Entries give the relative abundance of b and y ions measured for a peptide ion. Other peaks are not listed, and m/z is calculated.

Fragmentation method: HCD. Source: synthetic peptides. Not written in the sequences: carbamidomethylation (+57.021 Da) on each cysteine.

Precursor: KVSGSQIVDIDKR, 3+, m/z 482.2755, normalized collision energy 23
152.111 ... 0.190 = y2^2+;
175.119 ... 0.040 = y1;
228.171 ... 0.060 = b2;
266.166 ... 0.070 = y4^2+;
294.161 ... 0.070 = b6^2+;
303.214 ... 0.230 = y2;
315.203 ... 0.010 = b3;
323.680 ... 0.130 = y5^2+;
350.703 ... 0.130 = b7^2+;
373.214 ... 0.240 = y6^2+;
400.237 ... 0.050 = b8^2+;
418.241 ... 0.100 = y3;
429.756 ... 0.060 = y7^2+;
457.751 ... 0.030 = b9^2+;
459.256 ... 0.040 = b5;
493.785 ... 0.020 = y8^2+;
531.325 ... 0.130 = y4;
537.301 ... 0.030 = y9^2+;
565.812 ... 0.070 = y10^2+;
571.806 ... 0.020 = b11^2+;
587.315 ... 0.480 = b6;
609.328 ... 1.000 = y11^2+;
646.352 ... 0.680 = y5;
658.862 ... 0.660 = y12^2+;
700.399 ... 0.390 = b7;
745.420 ... 0.360 = y6;
799.467 ... 0.030 = b8;
858.504 ... 0.060 = y7;
914.494 ... 0.060 = b9;
1142.605 ... 0.070 = b11

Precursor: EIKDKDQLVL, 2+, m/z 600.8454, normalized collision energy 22
231.170 ... 0.154 = y2;
243.134 ... 0.077 = b2;
479.782 ... 0.231 = y8^2+;
485.764 ... 0.077 = b8^2+;
535.298 ... 1.000 = b9^2+;
536.324 ... 0.308 = y9^2+;
830.462 ... 0.077 = y7;
958.557 ... 0.077 = y8;
970.520 ... 0.154 = b8

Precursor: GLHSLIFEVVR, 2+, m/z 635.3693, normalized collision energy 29
171.113 ... 0.070 = b2;
175.119 ... 0.180 = y1;
274.187 ... 0.040 = y2;
308.172 ... 0.520 = b3;
373.256 ... 0.060 = y3;
395.204 ... 0.190 = b4;
502.298 ... 0.040 = y4;
508.288 ... 0.140 = b5;
550.317 ... 1.000 = y9^2+;
621.372 ... 0.110 = b6;
649.367 ... 0.370 = y5;
762.451 ... 0.530 = y6;
875.535 ... 0.380 = y7;
962.567 ... 0.950 = y8;
1099.626 ... 0.060 = y9

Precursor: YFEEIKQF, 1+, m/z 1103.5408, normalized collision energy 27
294.145 ... 0.090 = y2;
311.139 ... 0.250 = b2;
422.240 ... 0.620 = y3;
440.182 ... 0.210 = b3;
535.324 ... 0.130 = y4;
569.224 ... 1.000 = b4;
682.308 ... 0.380 = b5;
793.409 ... 0.080 = y6;
810.403 ... 0.110 = b6;
938.462 ... 1.000 = b7

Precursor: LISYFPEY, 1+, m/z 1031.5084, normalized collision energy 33
182.081 ... 0.020 = y1;
227.175 ... 0.220 = b2;
311.124 ... 0.090 = y2;
314.207 ... 0.210 = b3;
408.177 ... 1.000 = y3;
477.271 ... 0.020 = b4;
555.245 ... 0.240 = y4;
624.339 ... 0.020 = b5

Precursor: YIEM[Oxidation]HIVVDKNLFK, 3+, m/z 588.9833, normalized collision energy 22
147.113 ... 0.090 = y1;
261.158 ... 0.020 = y4^2+;
277.155 ... 0.190 = b2;
294.181 ... 0.020 = y2;
325.205 ... 0.020 = y5^2+;
402.191 ... 0.040 = b6^2+;
406.197 ... 0.020 = b3;
432.253 ... 0.030 = y7^2+;
451.726 ... 0.050 = b7^2+;
481.787 ... 0.030 = y8^2+;
538.329 ... 0.020 = y9^2+;
606.859 ... 0.050 = y10^2+;
680.376 ... 0.090 = y11^2+;
690.292 ... 0.030 = b5;
736.384 ... 0.140 = b12^2+;
744.898 ... 1.000 = y12^2+;
764.430 ... 0.050 = y6;
801.440 ... 0.220 = y13^2+;
803.376 ... 0.040 = b6;
809.919 ... 0.030 = b13^2+;
863.499 ... 0.100 = y7;
962.567 ... 0.050 = y8;
1001.512 ... 0.020 = b8

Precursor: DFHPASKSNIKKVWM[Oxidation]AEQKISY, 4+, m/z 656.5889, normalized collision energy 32
182.081 ... 0.440 = y1;
269.113 ... 0.590 = y2;
382.197 ... 0.040 = y3;
400.162 ... 1.000 = b3;
492.730 ... 0.020 = b9^2+;
493.237 ... 0.020 = y8^2+;
510.292 ... 0.050 = y4;
547.301 ... 0.050 = y13^3+;
549.272 ... 0.030 = b10^2+;
585.315 ... 0.100 = y14^3+;
595.975 ... 0.050 = b15^3+;
614.326 ... 0.050 = y15^3+;
638.351 ... 0.080 = y5;
662.668 ... 0.050 = b17^3+;
677.367 ... 0.030 = b12^2+;
686.035 ... 0.060 = y17^3+;
705.354 ... 0.120 = b18^3+;
726.902 ... 0.040 = b13^2+;
742.065 ... 0.630 = y19^3+;
748.053 ... 0.090 = b19^3+;
763.905 ... 0.070 = y12^2+;
767.393 ... 0.030 = y6;
783.378 ... 0.040 = b7;
785.747 ... 0.070 = b20^3+;
787.751 ... 0.050 = y20^3+;
820.447 ... 0.070 = y13^2+;
838.430 ... 0.100 = y7;
920.985 ... 0.040 = y15^2+;
985.466 ... 0.030 = y8;
993.499 ... 0.040 = b17^2+;
1057.528 ... 0.040 = b18^2+